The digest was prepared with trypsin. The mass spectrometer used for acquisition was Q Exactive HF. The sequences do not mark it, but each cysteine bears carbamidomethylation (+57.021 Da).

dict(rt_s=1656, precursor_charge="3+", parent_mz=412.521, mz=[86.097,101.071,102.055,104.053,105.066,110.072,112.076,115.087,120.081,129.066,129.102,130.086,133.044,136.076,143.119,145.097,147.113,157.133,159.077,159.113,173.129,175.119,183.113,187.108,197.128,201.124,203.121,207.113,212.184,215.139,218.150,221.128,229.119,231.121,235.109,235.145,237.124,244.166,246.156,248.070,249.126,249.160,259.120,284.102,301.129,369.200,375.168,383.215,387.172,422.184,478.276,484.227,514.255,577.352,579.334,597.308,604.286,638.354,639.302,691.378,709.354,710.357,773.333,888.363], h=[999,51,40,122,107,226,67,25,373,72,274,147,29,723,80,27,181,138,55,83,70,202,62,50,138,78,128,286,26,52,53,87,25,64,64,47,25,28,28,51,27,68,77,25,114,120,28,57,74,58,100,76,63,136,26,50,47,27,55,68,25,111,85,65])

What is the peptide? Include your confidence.
AYLDGSDMHAR 99%

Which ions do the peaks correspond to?
86.097 = imm. L/I, 104.053 = imm. M, 110.072 = imm. H, 136.076 = imm. Y, 175.119 = y1, 201.124 = int(LD-CO), 207.113 = a2, 229.119 = int(LD), 235.109 = b2, 246.156 = y2, 383.215 = y3, 387.172 = y7++, 514.255 = y4, 773.333 = y7, 888.363 = y8

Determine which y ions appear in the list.
y1, y2, y3, y4, y7 and y8.

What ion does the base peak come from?
At m/z 86.097 the ion is imm. L/I, which denotes the immonium ion of leucine or isoleucine.